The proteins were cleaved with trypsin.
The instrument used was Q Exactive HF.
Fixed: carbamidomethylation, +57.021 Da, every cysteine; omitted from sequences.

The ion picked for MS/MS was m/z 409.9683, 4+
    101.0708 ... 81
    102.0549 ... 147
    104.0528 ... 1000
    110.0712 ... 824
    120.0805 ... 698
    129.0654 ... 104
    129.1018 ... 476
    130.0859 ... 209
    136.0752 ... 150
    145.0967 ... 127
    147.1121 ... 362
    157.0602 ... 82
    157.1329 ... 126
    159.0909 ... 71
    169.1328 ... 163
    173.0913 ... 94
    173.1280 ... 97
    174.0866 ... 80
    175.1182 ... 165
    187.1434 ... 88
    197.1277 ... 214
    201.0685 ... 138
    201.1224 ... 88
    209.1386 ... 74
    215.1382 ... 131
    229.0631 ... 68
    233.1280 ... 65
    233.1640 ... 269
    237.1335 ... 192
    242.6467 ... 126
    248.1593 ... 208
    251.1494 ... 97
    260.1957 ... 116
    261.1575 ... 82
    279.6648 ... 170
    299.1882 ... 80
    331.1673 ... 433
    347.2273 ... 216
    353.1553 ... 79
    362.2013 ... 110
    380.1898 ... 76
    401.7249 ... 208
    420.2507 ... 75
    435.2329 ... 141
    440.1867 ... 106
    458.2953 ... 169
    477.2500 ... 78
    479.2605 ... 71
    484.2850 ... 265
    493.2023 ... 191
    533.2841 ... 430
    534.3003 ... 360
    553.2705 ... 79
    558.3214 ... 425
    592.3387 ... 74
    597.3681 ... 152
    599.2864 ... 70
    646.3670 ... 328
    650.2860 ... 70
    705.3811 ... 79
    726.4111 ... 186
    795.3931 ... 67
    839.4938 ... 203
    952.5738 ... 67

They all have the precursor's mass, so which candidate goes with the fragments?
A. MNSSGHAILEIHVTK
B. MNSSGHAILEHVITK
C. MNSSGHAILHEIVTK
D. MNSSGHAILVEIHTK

A (MNSSGHAILEIHVTK). The b and y ion matches total 11 for A, 8 for B, 7 for C and 6 for D.

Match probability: 0.99
Explained peaks: 102.05 = imm E | 104.05 = imm M | 110.07 = imm H | 129.10 = y1-H2O | 130.09 = y1-NH3 | 147.11 = y1 | 229.06 = b2-NH3 | 242.65 = y4 2+ | 248.16 = y2 | 299.19 = y5 2+ | 347.23 = y3 | 353.16 = int(SGHA) | 380.19 = int(EIH) | 420.25 = y7 2+ | 479.26 = int(EIHV) | 484.29 = y4 | 597.37 = y5 | 726.41 = y6 | 839.49 = y7 | 952.57 = y8